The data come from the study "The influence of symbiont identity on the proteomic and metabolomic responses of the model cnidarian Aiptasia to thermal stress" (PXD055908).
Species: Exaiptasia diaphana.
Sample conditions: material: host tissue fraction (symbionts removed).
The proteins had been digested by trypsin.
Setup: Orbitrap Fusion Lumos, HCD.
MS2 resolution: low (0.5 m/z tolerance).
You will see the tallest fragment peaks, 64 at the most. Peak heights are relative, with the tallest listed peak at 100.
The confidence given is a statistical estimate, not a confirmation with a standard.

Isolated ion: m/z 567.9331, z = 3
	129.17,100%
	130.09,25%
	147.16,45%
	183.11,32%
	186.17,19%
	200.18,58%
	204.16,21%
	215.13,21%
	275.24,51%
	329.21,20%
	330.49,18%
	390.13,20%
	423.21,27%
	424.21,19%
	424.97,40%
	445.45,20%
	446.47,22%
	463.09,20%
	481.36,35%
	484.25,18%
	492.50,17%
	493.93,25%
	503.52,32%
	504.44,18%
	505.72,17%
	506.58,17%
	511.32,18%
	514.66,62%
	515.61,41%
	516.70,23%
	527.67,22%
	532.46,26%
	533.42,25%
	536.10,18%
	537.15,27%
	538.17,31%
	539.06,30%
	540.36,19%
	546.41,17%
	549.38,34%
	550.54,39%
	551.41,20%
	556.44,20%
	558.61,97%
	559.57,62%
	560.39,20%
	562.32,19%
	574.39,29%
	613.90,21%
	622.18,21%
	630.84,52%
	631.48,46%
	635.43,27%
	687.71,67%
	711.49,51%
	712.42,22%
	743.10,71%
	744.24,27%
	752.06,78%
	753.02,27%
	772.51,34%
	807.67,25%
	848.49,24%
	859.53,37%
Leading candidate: AQEIC(+57.02)NDVHASKSDK
Confidence: high, 99%
Formula: C68H112N22O27S
Intensity explained: 26%
Bonds covered: 7 of 14
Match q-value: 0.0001
Protein: 14-3-3 domain-containing protein (A0A913XG26)
Neutral mass: 1700.777 Da
Order not shown by the fragments: A1-Q2, C5-N6, D7-V8, A10-D14
Fragment annotation: 129.17 [y1-H2O], 147.16 [y1], 200.18 [b2], 329.21 [b3], 493.93 [y9++], 546.41 [y5-H2O], 562.32 [parent-H2O+++], 630.84 [y11++], 635.43 [y6], 687.71 [y12++], 752.06 [y13++], 772.51 [y7]